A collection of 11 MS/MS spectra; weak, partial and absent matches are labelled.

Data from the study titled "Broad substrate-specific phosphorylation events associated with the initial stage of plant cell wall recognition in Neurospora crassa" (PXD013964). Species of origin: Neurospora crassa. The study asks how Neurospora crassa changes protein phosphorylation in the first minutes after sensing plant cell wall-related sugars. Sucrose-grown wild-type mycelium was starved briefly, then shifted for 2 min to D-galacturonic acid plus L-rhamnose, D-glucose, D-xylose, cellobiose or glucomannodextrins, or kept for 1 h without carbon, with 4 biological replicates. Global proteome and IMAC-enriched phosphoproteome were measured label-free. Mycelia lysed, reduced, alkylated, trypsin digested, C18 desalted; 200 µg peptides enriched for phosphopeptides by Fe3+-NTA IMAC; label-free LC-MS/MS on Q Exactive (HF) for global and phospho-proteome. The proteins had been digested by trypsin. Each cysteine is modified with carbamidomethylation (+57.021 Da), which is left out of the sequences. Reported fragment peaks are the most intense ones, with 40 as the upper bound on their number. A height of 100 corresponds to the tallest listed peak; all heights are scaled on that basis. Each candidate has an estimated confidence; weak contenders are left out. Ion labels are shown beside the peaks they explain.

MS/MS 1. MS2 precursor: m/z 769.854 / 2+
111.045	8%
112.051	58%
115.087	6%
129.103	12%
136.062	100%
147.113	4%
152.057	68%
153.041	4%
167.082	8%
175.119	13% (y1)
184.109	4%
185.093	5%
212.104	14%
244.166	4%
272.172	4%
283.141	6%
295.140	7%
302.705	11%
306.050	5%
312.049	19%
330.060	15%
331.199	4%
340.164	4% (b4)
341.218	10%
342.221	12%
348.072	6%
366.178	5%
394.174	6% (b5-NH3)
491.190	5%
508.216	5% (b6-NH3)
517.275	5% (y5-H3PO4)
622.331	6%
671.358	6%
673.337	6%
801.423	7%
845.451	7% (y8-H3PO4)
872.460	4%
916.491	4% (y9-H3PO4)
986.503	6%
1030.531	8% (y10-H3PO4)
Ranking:
- AGPNANASIQTATS[+79.9663]R (40%)
- AGPNANASIQT[+79.9663]ATSR (25%)
- AGPNANASIQTAT[+79.9663]SR (15%)
- AGPNANAS[+79.9663]IQTATSR (5%)

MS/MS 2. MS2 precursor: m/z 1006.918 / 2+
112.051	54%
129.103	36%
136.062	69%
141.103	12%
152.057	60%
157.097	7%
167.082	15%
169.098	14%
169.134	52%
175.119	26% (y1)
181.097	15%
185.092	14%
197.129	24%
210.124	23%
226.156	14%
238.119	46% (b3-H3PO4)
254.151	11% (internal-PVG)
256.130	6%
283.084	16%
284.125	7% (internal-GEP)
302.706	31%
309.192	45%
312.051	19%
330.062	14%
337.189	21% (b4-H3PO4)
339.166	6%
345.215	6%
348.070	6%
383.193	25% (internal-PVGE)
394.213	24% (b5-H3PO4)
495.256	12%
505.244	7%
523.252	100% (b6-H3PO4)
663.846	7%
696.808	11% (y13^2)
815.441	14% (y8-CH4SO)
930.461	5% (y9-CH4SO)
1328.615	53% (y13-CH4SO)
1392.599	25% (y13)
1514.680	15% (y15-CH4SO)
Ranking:
- GT[+79.9663]PVGEPADDDSLNTAAM[+15.9949]R (90%)

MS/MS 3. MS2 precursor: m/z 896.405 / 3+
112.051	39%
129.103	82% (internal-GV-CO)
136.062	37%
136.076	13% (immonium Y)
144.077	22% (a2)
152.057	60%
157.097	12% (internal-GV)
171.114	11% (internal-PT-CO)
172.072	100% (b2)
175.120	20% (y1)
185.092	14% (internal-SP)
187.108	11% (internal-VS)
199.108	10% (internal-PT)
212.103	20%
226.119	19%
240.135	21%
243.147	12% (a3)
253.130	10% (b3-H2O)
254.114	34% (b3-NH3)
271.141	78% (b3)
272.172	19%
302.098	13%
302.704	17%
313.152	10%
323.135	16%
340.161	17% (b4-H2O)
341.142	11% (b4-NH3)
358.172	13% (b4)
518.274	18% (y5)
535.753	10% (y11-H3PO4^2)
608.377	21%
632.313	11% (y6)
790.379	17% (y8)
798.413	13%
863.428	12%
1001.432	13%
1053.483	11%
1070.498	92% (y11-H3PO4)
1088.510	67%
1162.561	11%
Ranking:
- NGVSPTTGANYTEKVPS[+79.9663]NGTNGAQSR (45%)
- NGVSPTT[+79.9663]GANYTEKVPSNGTNGAQSR (10%)
- NGVSPTTGANYT[+79.9663]EKVPSNGTNGAQSR (10%)
- NGVSPTTGANY[+79.9663]TEKVPSNGTNGAQSR (10%)

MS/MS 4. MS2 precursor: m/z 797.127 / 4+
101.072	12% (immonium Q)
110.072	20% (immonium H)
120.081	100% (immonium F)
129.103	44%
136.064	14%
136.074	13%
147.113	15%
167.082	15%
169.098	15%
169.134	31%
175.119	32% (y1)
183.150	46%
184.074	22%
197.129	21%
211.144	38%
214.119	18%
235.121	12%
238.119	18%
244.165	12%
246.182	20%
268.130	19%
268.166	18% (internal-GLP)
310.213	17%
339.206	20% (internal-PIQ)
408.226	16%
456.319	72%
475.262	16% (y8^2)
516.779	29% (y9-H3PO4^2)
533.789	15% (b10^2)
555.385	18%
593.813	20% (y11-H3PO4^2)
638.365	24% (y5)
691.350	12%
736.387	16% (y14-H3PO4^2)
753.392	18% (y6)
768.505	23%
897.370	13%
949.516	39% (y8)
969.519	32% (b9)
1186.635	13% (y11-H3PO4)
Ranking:
- KLGHSEFGLPIQS[+79.9663]AAPSTPGT[+79.9663]PVDSTFKR (60%)
- KLGHSEFGLPIQSAAPST[+79.9663]PGT[+79.9663]PVDSTFKR (15%)
- KLGHSEFGLPIQSAAPS[+79.9663]TPGT[+79.9663]PVDSTFKR (15%)

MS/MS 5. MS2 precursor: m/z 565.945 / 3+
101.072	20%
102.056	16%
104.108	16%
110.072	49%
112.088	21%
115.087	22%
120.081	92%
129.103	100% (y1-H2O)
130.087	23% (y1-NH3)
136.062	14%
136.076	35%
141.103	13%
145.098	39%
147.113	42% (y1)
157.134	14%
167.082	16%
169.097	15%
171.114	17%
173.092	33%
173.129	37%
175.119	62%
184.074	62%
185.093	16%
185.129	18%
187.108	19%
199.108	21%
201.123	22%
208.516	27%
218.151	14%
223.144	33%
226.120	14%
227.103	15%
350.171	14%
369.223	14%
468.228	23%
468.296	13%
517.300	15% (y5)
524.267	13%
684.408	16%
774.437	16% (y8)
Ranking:
- SSTPT[+79.9663]PSIAGSLADALK (20%)
- SSTPTPS[+79.9663]IAGSLADALK (15%)
- SST[+79.9663]PTPSIAGSLADALK (10%)
- S[+79.9663]STPTPSIAGSLADALK (5%)

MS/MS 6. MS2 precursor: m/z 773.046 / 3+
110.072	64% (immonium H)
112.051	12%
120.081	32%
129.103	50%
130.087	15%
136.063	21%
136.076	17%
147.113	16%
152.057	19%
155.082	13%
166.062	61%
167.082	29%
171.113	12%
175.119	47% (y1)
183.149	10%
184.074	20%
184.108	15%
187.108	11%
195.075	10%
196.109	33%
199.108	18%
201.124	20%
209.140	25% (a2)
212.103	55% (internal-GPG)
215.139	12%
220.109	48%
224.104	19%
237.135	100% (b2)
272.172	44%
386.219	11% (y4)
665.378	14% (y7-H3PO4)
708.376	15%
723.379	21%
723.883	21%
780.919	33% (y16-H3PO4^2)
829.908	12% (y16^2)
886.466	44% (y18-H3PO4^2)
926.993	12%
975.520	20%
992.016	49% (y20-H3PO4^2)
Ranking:
- VHPNPNPGATNPTTRPS[+79.9663]IGPGR (75%)
- VHPNPNPGATNPTT[+79.9663]RPSIGPGR (5%)

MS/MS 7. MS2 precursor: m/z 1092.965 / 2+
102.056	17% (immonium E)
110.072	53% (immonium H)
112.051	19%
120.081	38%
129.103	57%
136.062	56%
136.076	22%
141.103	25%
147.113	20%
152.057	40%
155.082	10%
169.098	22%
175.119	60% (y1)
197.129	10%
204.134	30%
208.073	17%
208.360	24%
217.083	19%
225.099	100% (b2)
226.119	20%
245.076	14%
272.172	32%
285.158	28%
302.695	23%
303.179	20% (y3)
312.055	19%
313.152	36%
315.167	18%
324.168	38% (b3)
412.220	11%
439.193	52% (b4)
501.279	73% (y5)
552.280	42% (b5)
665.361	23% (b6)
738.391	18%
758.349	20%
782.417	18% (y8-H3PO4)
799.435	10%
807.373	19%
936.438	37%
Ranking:
- SHVDLLAEDS[+79.9663]GTPTT[+79.9663]PTGAR (45%)
- SHVDLLAEDSGT[+79.9663]PTT[+79.9663]PTGAR (20%)
- SHVDLLAEDS[+79.9663]GT[+79.9663]PTTPTGAR (10%)
- SHVDLLAEDS[+79.9663]GTPT[+79.9663]TPTGAR (5%)

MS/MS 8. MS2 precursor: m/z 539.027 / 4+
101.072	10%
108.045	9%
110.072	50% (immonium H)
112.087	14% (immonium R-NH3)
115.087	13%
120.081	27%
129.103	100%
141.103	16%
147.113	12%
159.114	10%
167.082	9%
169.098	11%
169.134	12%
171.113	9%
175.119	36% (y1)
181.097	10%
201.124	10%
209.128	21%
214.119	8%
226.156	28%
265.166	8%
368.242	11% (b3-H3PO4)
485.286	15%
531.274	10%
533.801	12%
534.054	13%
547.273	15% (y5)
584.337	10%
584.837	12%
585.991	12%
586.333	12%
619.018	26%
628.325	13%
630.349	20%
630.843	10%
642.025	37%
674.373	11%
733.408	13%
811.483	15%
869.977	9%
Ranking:
- RKT[+79.9663]PPIHVNGEPTVSSPTR (45%)
- RKTPPIHVNGEPT[+79.9663]VSSPTR (10%)

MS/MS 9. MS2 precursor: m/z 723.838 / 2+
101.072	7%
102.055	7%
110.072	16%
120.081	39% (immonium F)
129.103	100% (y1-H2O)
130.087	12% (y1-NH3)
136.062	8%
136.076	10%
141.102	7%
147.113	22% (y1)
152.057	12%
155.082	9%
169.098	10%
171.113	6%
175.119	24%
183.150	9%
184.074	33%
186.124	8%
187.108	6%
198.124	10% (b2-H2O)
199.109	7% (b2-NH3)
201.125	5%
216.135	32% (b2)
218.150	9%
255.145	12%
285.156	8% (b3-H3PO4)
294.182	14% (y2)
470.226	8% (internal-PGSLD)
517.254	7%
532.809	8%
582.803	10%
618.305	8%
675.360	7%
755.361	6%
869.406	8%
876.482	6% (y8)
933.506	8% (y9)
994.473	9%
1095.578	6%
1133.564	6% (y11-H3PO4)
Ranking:
- SKS[+79.9663]MGPGSLDIFK (98%)

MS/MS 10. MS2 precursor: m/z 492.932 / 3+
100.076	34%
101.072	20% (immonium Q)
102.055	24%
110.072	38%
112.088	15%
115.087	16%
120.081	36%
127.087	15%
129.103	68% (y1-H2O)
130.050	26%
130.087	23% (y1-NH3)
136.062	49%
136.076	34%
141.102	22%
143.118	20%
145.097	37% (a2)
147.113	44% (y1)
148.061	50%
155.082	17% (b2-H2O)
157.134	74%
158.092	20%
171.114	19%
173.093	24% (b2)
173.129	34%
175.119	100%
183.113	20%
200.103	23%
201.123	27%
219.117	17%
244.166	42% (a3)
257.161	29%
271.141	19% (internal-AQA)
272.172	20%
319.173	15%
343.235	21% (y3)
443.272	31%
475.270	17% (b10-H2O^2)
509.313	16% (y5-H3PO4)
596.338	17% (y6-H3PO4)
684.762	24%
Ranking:
- ATVAQALKSPS[+79.9663]PVK (60%)
- ATVAQALKS[+79.9663]PSPVK (30%)

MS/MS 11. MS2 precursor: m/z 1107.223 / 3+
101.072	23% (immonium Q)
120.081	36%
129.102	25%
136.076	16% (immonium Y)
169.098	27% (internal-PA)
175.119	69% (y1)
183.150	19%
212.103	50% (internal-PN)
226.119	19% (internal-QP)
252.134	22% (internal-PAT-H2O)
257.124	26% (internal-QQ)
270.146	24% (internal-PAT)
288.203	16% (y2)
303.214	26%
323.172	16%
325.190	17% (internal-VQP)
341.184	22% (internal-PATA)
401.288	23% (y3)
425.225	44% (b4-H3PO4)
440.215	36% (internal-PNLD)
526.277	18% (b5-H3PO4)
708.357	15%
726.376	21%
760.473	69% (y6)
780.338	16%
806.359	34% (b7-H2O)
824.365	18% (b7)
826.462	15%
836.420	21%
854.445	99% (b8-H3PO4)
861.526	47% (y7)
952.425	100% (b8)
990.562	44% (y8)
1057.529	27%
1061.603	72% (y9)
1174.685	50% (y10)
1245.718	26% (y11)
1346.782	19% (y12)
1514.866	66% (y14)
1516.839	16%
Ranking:
- RANT[+79.9663]TTVQPNLDGTQQPATALAETPYVIIR (65%)
- RANTT[+79.9663]TVQPNLDGTQQPATALAETPYVIIR (25%)
- RANTTT[+79.9663]VQPNLDGTQQPATALAETPYVIIR (10%)